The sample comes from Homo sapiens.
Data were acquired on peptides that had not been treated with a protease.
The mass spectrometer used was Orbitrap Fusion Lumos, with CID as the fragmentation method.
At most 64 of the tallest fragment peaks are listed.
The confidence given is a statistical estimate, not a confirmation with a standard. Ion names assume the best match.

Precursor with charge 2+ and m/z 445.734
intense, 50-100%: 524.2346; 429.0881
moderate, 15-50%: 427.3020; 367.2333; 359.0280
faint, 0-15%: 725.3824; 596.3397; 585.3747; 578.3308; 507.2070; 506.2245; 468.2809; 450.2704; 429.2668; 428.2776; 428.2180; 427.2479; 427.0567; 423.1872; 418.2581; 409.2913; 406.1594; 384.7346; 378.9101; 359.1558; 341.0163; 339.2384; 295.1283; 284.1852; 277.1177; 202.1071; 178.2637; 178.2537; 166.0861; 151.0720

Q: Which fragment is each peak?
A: {"y1": 166.0861, "y2-H2O": 277.1177, "y2": 295.1283, "a4": 339.2384, "int TQE": 359.1558, "b4": 367.2333, "y3-NH3": 406.1594, "y3": 423.1872, "b5-H2O": 450.2704, "b5": 468.2809, "y4-H2O": 506.2245, "y4-NH3": 507.2070, "y4": 524.2346, "b6-H2O": 578.3308, "b6": 596.3397, "b7": 725.3824}

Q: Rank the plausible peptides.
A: LGPVTQEF [99%]